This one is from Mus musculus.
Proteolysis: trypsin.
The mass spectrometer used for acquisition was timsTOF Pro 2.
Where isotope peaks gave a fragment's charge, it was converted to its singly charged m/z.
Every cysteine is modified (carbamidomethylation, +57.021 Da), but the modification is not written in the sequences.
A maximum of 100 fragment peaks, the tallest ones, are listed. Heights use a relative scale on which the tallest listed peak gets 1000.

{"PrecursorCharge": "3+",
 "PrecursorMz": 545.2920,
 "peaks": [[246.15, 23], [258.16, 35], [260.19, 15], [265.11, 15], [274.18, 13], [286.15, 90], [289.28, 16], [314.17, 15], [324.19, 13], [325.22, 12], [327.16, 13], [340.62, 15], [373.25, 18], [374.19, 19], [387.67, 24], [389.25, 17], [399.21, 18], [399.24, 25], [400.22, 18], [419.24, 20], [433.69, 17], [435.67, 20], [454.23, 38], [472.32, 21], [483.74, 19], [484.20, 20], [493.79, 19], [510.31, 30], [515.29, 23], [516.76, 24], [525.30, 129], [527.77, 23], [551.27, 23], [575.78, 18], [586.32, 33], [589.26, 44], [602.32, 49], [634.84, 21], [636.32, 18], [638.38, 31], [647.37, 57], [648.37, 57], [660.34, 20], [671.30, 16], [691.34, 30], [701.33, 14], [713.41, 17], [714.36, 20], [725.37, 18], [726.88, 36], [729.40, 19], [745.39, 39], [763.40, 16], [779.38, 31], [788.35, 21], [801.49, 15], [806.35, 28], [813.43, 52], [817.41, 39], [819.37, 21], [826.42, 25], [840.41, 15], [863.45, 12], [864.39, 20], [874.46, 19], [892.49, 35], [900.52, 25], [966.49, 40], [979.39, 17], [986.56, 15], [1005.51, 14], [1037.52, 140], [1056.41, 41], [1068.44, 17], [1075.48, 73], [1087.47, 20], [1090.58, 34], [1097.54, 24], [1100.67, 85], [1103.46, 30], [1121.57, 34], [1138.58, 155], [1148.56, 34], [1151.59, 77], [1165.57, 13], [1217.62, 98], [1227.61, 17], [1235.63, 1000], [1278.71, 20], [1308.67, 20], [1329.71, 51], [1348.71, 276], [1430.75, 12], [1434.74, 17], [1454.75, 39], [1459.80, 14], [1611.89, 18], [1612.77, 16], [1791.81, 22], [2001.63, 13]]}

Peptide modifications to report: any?
None to report.

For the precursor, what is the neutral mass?
1632.854 Da, i.e. (m/z − 1.00728) × 3.

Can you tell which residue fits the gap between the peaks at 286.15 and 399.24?
A difference of 113.09 is observed; it matches leucine or isoleucine (L/I), residue mass 113.08.

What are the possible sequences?
VWLPTAGFDHHVVR (0.99)

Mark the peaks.
y2 274.18, y3 373.25, y4 510.31, y5 647.37, y5++ 324.19, y8 966.49, y9 1037.52, y10 1138.58, y11 1235.63, y12 1348.71, b2 286.15, b3 399.24, y11-H2O 1217.62, a2 258.16, internal-PTAG 327.16, internal-HHV 374.19